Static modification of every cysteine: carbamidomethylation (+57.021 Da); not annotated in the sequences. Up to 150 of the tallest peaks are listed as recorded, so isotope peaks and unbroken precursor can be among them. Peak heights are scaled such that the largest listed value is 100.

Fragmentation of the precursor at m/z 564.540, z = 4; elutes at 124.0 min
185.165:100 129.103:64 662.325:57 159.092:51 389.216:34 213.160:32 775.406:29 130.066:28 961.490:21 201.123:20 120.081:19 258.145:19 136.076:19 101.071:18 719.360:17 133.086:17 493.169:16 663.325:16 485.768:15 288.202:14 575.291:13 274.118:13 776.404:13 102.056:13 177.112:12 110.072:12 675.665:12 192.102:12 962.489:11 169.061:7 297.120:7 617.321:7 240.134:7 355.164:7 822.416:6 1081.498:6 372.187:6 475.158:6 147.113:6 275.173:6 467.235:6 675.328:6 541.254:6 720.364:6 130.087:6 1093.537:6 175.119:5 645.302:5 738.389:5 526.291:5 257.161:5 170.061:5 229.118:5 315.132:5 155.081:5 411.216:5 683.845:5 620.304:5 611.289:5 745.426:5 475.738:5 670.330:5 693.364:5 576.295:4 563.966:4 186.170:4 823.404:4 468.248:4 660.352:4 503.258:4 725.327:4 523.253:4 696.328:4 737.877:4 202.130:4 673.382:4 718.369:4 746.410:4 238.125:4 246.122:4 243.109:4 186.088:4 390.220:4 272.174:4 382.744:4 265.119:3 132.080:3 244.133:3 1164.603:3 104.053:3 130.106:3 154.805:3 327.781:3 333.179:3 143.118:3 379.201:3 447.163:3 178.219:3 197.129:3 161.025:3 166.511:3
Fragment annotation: Imm-Q at 101.071; Imm-E at 102.056; Imm-M at 104.053; Imm-H at 110.072; y1-H2O at 129.103; y1-NH3 at 130.087; y1-H2O isotope at 130.106; y1 at 147.113; Imm-W at 159.092; a2 at 185.165; int. GQ at 186.088; a2 isotope at 186.170; int. LS at 201.123; b2 at 213.160; int. VE at 229.118; int. NQ at 243.109; int. SW-CO at 246.122; y2-H2O at 257.161; y2-NH3 at 258.145; int. SW at 274.118; y2 at 275.173; int. EGQ-H2O at 297.120; int. EGQ at 315.132; y3-NH3 at 372.187; y6-H2O++ at 379.201; y3 at 389.216; y3 isotope at 390.220; y4 at 575.291; y4 isotope at 576.295; y5-NH3 at 645.302; y5 at 662.325; y5 isotope at 663.325; y10-H2O++ at 670.330; y6 at 775.406; y6 isotope at 776.404; y7 at 961.490; y7 isotope at 962.489
Putative IDs: {"LVEGQEKLHQMWLSWNQK as its M+1 isotope": 0.65, "LVEGQEKLHQ(deam)MWLSWNQK": 0.15, "LVEGQ(deam)EKLHQMWLSWNQK": 0.05}

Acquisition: Source organism: Homo sapiens. enzyme=trypsin. Fragmentation mode: HCD.